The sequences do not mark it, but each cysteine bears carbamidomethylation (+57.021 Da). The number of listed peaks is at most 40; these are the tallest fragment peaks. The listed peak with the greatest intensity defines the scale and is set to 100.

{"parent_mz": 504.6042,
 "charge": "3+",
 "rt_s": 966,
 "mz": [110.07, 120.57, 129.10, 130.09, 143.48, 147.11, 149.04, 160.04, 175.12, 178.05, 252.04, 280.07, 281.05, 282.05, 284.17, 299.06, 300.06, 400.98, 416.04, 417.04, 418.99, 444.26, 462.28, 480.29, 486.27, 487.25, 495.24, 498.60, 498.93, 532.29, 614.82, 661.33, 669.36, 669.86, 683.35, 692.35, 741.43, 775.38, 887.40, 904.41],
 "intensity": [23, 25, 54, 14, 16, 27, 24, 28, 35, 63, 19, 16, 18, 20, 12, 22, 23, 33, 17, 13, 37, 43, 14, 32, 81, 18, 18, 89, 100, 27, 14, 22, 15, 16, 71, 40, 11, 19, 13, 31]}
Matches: {"RVFEENEKPVHK": "confident"}
PTMs: none
Calculated monoisotopic mass: 1510.7892 Da
Error: +1.0 ppm
Share of listed intensity explained: 49%
Bonds covered: 7 of 11
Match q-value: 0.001
Protein: Zinc finger protein sdc-3 (sdc-3, P34706)
Protein positions: 1801-1812
Species: Caenorhabditis elegans
Precursor neutral mass: 1510.791 Da
Interpreted peaks: 498.93: parent-NH3³⁺; 498.60: parent-H2O³⁺; 683.35: b11²⁺; 129.10: y1-H2O; 480.29: y4; 904.41: b7; 147.11: y1; 532.29: b4; 110.07: imm. H; 661.33: b5; 775.38: b6; 669.86: y11-H2O²⁺+i; 669.36: y11-H2O²⁺; 614.82: b10²⁺; 130.09: y1-NH3; 462.28: y4-H2O; 887.40: b7-NH3; 284.17: y2

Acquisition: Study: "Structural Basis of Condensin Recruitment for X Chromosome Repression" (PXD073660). The sample under study is from Caenorhabditis elegans. The study asks how the C. elegans dosage compensation condensin IDC is recruited to the X chromosomes and identifies SDC-3 as an adaptor binding the DPY-27 elbow. Purified recombinant condensin IDC subcomplexes and SDC-3 fragments were cross-linked with BS3 and analysed by cross-linking mass spectrometry to support cryo-EM structural modelling. Sample conditions: treatment: BS3 cross-linking; dose: 0.5 mM BS3; extract: in-gel trypsin digest of cross-linked bands. Proteolysis was carried out with trypsin. Spectra from Orbitrap Ascend.